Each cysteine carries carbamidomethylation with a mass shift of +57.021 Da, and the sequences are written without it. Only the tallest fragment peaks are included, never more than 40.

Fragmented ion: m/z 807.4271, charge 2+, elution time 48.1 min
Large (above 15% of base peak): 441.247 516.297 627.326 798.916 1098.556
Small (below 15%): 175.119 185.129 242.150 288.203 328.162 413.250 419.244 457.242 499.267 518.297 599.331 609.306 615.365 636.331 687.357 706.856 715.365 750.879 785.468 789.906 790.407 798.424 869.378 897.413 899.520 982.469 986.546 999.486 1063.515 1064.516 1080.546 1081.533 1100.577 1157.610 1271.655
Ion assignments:
mz,ion
175.119,y1+ +R
288.203,y2+ +L
419.244,y3+ +M
516.297,y4+ +P
615.365,y5+ +V
785.468,y7+ +GL
899.520,y8+ +N
986.546,y9+ +S
1157.610,y11+ +GN
1271.655,y12+ +N
636.331,y12++
715.365,y14++ +GT
750.879,y15++ +A
185.129,b2+ +IA
242.150,b3+ +G
457.242,b5+ +TN
999.486,b11+
1098.556,b12+ +V
499.267,y4-NH3+
627.326,y12-H2O++
706.856,y14-NH3++
869.378,b10-NH3+
982.469,b11-NH3+
1080.546,b12-H2O+
1081.533,b12-NH3+
798.424,prec-H2O++
798.916,prec-NH3++
Best match: IAGTNGNSNGLVPMLR
Match confidence: 99%
Elemental formula: C67H116N22O22S
Theoretical neutral mass: 1612.8355 Da
Error: +2.6 ppm
Explained intensity: 78%
Backbone bonds with an ion: 13 of 15
From protein: Ribonucleoside-diphosphate reductase large subunit (RRM1, P23921)
Residues: 262-277
Precursor neutral mass: 1612.840 Da
Order not fixed by the main ion series: G6-N7, G10-L11

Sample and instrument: This sample is of Homo sapiens origin. Fragmentation used: HCD.